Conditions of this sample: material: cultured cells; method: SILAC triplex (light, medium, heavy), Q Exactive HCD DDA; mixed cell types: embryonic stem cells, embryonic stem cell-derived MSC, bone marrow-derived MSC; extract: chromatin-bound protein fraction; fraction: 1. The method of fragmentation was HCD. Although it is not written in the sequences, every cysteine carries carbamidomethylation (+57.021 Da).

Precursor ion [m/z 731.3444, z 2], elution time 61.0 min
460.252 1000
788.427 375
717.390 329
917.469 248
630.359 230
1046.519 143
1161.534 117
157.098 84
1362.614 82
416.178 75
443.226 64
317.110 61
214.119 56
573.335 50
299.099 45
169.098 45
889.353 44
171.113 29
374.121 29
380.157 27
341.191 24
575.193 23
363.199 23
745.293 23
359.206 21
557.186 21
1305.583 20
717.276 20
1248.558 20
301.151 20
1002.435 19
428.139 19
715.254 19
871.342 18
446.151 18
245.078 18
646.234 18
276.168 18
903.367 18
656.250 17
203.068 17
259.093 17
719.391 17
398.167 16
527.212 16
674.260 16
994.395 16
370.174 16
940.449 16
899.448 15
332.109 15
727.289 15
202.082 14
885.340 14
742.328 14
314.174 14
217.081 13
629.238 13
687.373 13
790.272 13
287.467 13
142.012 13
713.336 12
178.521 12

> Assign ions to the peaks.
157.098 -> b2, 171.113 -> int. GI, 202.082 -> int. GGS, 203.068 -> int. SD, 214.119 -> b3, 217.081 -> int. DE-CO, 245.078 -> int. DE, 259.093 -> int. EE, 276.168 -> y2, 301.151 -> b4, 317.110 -> int. GGSD, 332.109 -> int. SDE, 341.191 -> int. PSR, 363.199 -> y3, 374.121 -> int. DEE, 398.167 -> b5-H2O, 416.178 -> b5, 443.226 -> y4-NH3, 460.252 -> y4, 527.212 -> b6-H2O, 573.335 -> y5, 630.359 -> y6, 656.250 -> b7-H2O, 674.260 -> b7, 717.390 -> y7, 727.289 -> b8-H2O, 745.293 -> b8, 788.427 -> y8, 871.342 -> b10-H2O, 889.353 -> b10, 899.448 -> y9-H2O, 917.469 -> y9, 1002.435 -> b11, 1046.519 -> y10, 1161.534 -> y11, 1248.558 -> y12, 1305.583 -> y13, 1362.614 -> y14

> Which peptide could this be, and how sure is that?
1. VGGSDEEASGIPSRT [99%]

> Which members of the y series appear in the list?
y2, y3, y4, y5, y6, y7, y8, y9, y10, y11, y12, y13 and y14.